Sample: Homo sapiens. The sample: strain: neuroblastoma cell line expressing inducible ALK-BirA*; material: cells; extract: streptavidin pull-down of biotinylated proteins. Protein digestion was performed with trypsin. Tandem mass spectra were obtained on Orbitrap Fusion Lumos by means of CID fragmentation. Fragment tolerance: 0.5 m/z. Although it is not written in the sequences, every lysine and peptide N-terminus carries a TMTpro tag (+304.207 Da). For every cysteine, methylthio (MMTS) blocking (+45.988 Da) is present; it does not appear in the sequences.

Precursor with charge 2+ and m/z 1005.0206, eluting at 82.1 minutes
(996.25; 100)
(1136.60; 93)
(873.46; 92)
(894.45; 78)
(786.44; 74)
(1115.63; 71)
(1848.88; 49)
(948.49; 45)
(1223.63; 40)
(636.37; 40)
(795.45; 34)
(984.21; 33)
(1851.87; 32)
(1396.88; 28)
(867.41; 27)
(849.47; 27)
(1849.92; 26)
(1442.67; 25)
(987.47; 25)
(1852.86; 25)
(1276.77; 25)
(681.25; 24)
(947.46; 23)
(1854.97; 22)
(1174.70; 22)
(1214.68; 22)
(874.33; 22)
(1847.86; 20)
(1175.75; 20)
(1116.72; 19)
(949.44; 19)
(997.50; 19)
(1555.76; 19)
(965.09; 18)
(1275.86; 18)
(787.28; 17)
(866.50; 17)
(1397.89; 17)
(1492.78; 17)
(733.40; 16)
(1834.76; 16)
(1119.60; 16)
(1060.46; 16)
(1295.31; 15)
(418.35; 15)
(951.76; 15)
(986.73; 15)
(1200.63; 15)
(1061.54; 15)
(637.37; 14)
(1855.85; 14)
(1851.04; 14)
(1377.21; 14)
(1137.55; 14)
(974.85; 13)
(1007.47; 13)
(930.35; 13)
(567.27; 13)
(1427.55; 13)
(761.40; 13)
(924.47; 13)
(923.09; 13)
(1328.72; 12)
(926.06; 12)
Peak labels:
567.27,b2
681.25,b3
786.44,y7
787.28,y7 isotope
795.45,b4
866.50,a5
873.46,y8
874.33,y8 isotope
894.45,b5
996.25,prec-H2O++
1007.47,b6
1115.63,y10
1116.72,y10 isotope
1119.60,b7-NH3
1136.60,b7
1137.55,b7 isotope
1214.68,y11
1223.63,b8
1328.72,y12
1442.67,y13
1555.76,y14
Top candidate: CLNNVIESPGLNVMR
Confidence: 0.99
Alternatives: none close
Mods: only the fixed ones; Monoisotopic mass: 2008.0229 Da; Precursor mass error: +1.9 ppm; Matched intensity: 48%; Protein: Band 4.1-like protein 5 (EPB41L5, Q9HCM4); Location: 543-557; Measured neutral mass: 2008.027 Da; Order taken from the database: P9-R15